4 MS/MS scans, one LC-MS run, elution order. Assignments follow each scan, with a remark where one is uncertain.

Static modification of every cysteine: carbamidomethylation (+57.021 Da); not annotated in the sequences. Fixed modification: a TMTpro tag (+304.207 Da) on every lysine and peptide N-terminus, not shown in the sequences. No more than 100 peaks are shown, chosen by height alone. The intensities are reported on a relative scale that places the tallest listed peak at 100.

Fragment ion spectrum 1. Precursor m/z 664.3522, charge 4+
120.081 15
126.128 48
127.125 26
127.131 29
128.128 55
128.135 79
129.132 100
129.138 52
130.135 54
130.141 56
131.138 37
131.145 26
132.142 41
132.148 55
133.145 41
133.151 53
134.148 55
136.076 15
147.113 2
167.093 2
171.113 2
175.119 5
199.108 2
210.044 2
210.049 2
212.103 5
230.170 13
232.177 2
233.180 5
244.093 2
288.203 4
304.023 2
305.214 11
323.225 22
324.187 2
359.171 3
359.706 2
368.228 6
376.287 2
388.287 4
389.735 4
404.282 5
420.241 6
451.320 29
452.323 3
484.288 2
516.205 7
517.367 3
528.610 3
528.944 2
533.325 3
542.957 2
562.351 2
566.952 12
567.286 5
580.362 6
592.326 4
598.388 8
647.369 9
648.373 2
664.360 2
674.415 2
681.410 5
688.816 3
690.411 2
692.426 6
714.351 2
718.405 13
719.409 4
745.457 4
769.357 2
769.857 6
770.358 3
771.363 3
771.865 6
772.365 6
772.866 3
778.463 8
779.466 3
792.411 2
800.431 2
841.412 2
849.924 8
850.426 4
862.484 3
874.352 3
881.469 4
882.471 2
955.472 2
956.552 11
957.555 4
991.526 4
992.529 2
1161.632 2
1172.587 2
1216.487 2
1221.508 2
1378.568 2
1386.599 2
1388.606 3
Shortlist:
- VENAYILTCN(deam)VSLEYEK - 75%
- something unlisted - 25%
Peaks accounted for: 126.128 tag reporter, 127.125 tag reporter, 127.131 tag reporter, 128.128 tag reporter, 128.135 tag reporter, 129.132 tag reporter, 129.138 tag reporter, 130.135 tag reporter, 130.141 tag reporter, 131.138 tag reporter, 131.145 tag reporter, 132.142 tag reporter, 132.148 tag reporter, 133.145 tag reporter, 133.151 tag reporter, 134.148 tag reporter, 136.076 immonium Y, 305.214 tag ion, 376.287 a1, 404.282 b1, 451.320 y1, 452.323 y1 isotope, 533.325 b2, 562.351 y2-H2O, 580.362 y2, 647.369 b3, 648.373 b3 isotope, 690.411 a4, 718.405 b4, 719.409 b4 isotope, 881.469 b5, 882.471 b5 isotope

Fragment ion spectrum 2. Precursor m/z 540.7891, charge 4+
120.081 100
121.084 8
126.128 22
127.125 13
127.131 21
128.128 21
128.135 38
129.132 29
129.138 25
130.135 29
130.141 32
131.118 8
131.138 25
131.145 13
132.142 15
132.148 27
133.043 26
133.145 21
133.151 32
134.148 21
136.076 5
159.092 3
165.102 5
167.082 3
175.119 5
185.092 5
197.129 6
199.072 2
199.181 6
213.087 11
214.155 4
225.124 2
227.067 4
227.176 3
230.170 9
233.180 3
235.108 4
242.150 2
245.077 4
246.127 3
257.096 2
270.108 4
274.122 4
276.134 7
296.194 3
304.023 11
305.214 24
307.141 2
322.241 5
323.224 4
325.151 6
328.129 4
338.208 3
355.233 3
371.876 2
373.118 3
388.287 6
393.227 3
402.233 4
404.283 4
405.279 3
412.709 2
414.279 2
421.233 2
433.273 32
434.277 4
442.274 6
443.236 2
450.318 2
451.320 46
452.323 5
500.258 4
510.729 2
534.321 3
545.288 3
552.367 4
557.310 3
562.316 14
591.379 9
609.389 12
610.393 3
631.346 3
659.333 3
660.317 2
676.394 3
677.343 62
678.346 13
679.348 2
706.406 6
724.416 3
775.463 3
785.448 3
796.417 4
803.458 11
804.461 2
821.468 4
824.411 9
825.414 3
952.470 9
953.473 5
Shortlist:
- QEDFQLLCPDGTK selected as M+1 - 99%
Modifications: only the fixed ones
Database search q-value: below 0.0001
Residues whose order the peaks leave open: L6-C8
Peaks accounted for: 120.081 immonium F, 121.084 immonium F isotope, 126.128 tag reporter, 127.125 tag reporter, 127.131 tag reporter, 128.128 tag reporter, 128.135 tag reporter, 129.132 tag reporter, 129.138 tag reporter, 130.135 tag reporter, 130.141 tag reporter, 131.138 tag reporter, 131.145 tag reporter, 132.142 tag reporter, 132.148 tag reporter, 133.043 immonium C(cam), 133.145 tag reporter, 133.151 tag reporter, 134.148 tag reporter, 185.092 internal-PD-CO, 199.181 internal-LL-CO, 213.087 internal-PD, 214.155 internal-QL-CO, 227.067 internal-ED-H2O, 227.176 internal-LL, 242.150 internal-QL, 245.077 internal-ED, 246.127 internal-LC-CO, 270.108 internal-PDG, 274.122 internal-LC, 276.134 internal-FQ, 296.194 y3-H2O 2+, 305.214 tag ion, 355.233 internal-QLL, 373.118 internal-CPD, 402.233 y5-H2O 2+, 405.279 a1, 433.273 b1, 434.277 b1 isotope, 451.320 y1, 452.323 y1 isotope, 534.321 a2, 545.288 b2-NH3, 552.367 y2, 562.316 b2, 591.379 y3-H2O, 609.389 y3, 610.393 y3 isotope, 659.333 b3-H2O, 660.317 b3-NH3, 677.343 b3, 678.346 b3 isotope, 679.348 b3 2nd isotope, 706.406 y4-H2O, 724.416 y4, 796.417 a4, 803.458 y5-H2O, 804.461 y5-H2O isotope, 821.468 y5, 824.411 b4, 825.414 b4 isotope, 952.470 b5, 953.473 b5 isotope

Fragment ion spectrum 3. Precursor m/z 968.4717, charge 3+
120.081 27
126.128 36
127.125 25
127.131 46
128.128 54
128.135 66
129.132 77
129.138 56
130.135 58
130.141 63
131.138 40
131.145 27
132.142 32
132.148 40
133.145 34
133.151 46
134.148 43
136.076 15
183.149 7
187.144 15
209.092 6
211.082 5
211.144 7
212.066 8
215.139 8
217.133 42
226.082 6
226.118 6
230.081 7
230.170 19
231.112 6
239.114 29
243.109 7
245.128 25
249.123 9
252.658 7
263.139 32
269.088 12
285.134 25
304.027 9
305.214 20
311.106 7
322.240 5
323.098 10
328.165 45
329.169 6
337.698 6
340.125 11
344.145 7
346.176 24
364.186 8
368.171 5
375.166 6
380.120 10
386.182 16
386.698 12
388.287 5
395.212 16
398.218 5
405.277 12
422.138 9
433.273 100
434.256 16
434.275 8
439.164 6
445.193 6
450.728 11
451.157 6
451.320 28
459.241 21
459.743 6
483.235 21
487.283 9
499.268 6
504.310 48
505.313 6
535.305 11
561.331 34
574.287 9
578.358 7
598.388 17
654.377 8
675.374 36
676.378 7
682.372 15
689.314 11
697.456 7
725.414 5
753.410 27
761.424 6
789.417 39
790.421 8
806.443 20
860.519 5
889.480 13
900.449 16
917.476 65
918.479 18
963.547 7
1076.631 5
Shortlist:
- QAGNNQPFTLDDVQYM(ox)IFHTPF - 90%
Modifications: oxidation on M16
Precursor mass error: +0.4 ppm
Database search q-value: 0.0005
Protein match: Hydroxymethylglutaryl-CoA synthase, mitochondrial (Hmgcs2, P22791)
Residues whose order the peaks leave open: P7-H19, P21-F22
Peaks accounted for: 120.081 immonium F, 126.128 tag reporter, 127.125 tag reporter, 127.131 tag reporter, 128.128 tag reporter, 128.135 tag reporter, 129.132 tag reporter, 129.138 tag reporter, 130.135 tag reporter, 130.141 tag reporter, 131.138 tag reporter, 131.145 tag reporter, 132.142 tag reporter, 132.148 tag reporter, 133.145 tag reporter, 133.151 tag reporter, 134.148 tag reporter, 136.076 immonium Y, 243.109 internal-AGN, 245.128 y2-H2O, 263.139 y2, 305.214 tag ion, 344.145 internal-LDD, 346.176 y3-H2O, 364.186 y3, 368.171 internal-FHT-H2O, 386.182 internal-FHT, 398.218 internal-IFH, 405.277 a1, 433.273 b1, 434.275 b1 isotope, 439.164 internal-QYM(ox), 445.193 internal-TLDD, 483.235 y4-H2O, 487.283 b2-NH3, 499.268 internal-IFHT, 504.310 b2, 505.313 b2 isotope, 561.331 b3, 574.287 internal-PFTLD, 675.374 b4, 676.378 b4 isotope, 689.314 internal-PFTLDD, 761.424 a5, 789.417 b5, 790.421 b5 isotope, 889.480 a6, 900.449 b6-NH3, 917.476 b6, 918.479 b6 isotope

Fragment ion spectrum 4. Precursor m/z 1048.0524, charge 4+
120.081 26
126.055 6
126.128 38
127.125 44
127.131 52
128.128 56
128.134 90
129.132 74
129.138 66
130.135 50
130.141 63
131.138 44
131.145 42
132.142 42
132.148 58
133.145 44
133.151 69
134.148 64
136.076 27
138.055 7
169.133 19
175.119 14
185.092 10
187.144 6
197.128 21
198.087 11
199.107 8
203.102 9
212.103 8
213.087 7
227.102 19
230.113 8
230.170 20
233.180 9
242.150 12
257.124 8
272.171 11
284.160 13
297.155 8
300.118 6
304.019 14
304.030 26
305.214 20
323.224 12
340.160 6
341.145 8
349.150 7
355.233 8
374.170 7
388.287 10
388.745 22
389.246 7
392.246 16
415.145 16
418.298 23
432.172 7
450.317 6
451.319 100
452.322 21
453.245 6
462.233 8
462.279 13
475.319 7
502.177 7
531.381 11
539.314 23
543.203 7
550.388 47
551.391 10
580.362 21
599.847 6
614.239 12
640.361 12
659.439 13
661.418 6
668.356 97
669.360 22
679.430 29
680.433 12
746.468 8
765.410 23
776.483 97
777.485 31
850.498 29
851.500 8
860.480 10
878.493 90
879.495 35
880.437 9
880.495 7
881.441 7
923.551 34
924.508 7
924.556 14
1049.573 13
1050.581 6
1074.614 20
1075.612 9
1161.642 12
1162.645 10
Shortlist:
- SFEPLPVSPSDDQAMGYQLLQQTIQSVFPEVK selected as M+2 - 70%
- SFEPLPVSPSDDQ(deam)AMGYQLLQQTIQSVFPEVK selected as M+1 - 15%
- something unlisted - 15%
Peaks accounted for (first sequence): 120.081 immonium F, 126.128 tag reporter, 127.125 tag reporter, 127.131 tag reporter, 128.128 tag reporter, 128.134 tag reporter, 129.132 tag reporter, 129.138 tag reporter, 130.135 tag reporter, 130.141 tag reporter, 131.138 tag reporter, 131.145 tag reporter, 132.142 tag reporter, 132.148 tag reporter, 133.145 tag reporter, 133.151 tag reporter, 134.148 tag reporter, 136.076 immonium Y, 169.133 internal-PV-CO, 185.092 internal-SP, 197.128 internal-PV, 199.107 internal-EP-CO, 212.103 internal-QT-H2O, 227.102 internal-EP, 230.113 internal-QT, 242.150 internal-QL, 257.124 internal-QQ, 284.160 internal-PVS, 300.118 internal-PSD, 305.214 tag ion, 349.150 internal-GYQ, 355.233 internal-QLL, 374.170 internal-FEP, 388.745 y4 2+, 389.246 y4 2+ isotope, 392.246 b1, 415.145 internal-PSDD, 451.319 y1, 452.322 y1 isotope, 462.233 internal-GYQL, 462.279 y5 2+, 539.314 b2, 543.203 internal-PSDDQ, 550.388 y2, 551.391 y2 isotope, 614.239 internal-PSDDQA, 640.361 a3, 661.418 y3-H2O, 668.356 b3, 669.360 b3 isotope, 679.430 y3, 680.433 y3 isotope, 765.410 b4, 776.483 y4, 777.485 y4 isotope, 850.498 a5, 851.500 a5 isotope, 860.480 b5-H2O, 878.493 b5, 879.495 b5 isotope, 880.495 b5 2nd isotope, 923.551 y5, 924.556 y5 isotope, 1074.614 b7, 1075.612 b7 isotope, 1161.642 b8, 1162.645 b8 isotope

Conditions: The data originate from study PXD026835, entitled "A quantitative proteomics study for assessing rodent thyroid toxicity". Species: Rattus norvegicus. Male Wistar rats were fed the direct thyroid toxicant propylthiouracil or the indirect toxicant phenytoin at two doses for 2 or 4 weeks, or 4 weeks plus 2 weeks recovery, with vehicle-diet controls, to study thyroid toxicity by multi-omics. Liver and thyroid proteomes were measured in TMTpro 16-plex mixes, each combining treatment groups, controls and a pooled reference. The runs here are the two fractions of one liver TMT mix. The sample: strain: Wistar (RjHan:WI), male; material: liver; fraction: 2. The peptides come from proteins digested with trypsin. Acquisition: HCD on Q Exactive HF.